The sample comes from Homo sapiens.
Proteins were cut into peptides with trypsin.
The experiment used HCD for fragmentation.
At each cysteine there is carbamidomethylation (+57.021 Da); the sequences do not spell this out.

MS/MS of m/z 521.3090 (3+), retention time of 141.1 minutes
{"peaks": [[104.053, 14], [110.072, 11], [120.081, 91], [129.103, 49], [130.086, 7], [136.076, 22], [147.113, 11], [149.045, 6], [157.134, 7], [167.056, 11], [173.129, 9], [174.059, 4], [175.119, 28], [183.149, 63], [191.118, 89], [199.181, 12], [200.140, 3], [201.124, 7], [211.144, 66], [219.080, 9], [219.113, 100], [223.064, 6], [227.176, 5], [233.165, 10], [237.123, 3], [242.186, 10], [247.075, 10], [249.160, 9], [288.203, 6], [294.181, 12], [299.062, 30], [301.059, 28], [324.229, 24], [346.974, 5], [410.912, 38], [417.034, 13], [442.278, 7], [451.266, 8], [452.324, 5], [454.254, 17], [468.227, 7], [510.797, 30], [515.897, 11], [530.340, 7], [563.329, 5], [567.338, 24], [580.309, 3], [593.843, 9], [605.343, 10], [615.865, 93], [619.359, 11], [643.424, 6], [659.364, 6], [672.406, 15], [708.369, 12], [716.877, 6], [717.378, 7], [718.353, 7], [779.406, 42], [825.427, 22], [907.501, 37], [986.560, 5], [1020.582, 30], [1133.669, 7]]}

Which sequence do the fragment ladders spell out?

Precursor at m/z 521.3090 and 3+, hence neutral mass 1560.905 Da.

y-ion series, C-terminus onward, starting at 19.018 (water plus a proton):
y1 175.119: +156.101 = R
y2 288.203: +113.084 = L/I
y3 451.266: +163.063 = Y
y4 580.309: +129.043 = E
y5 708.369: +128.060 = Q
y6 779.406: +71.037 = A
y7 907.501: +128.095 = K
y8 1020.582: +113.081 = L/I
y9 1133.669: +113.087 = L/I
From the last y ion up to MH+: 428.24 = an unresolved gap

Together the steps give <gap 428.24>LLKAQEYLR, with each open stretch written as its mass. L = Leu or Ile.

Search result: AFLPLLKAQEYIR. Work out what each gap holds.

428.24 = AFLP (calculated 428.242)
Total: 1560.903 Da calculated, 1560.905 Da from the precursor.

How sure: 99%
Peak annotations:
120.081  immonium F
136.076  immonium Y
175.119  y1
183.149  internal LP-CO
191.118  a2
199.181  internal LL-CO
200.140  internal KA
211.144  internal LP
219.113  b2
227.176  internal LL
242.186  internal LK
288.203  y2
324.229  internal LPL
410.912  y10^3
451.266  y3
452.324  internal PLLK
454.254  y7^2
510.797  y8^2
567.338  y9^2
580.309  y4
615.865  y10^2
672.406  y11^2
708.369  y5
779.406  y6
907.501  y7
1020.582  y8
1133.669  y9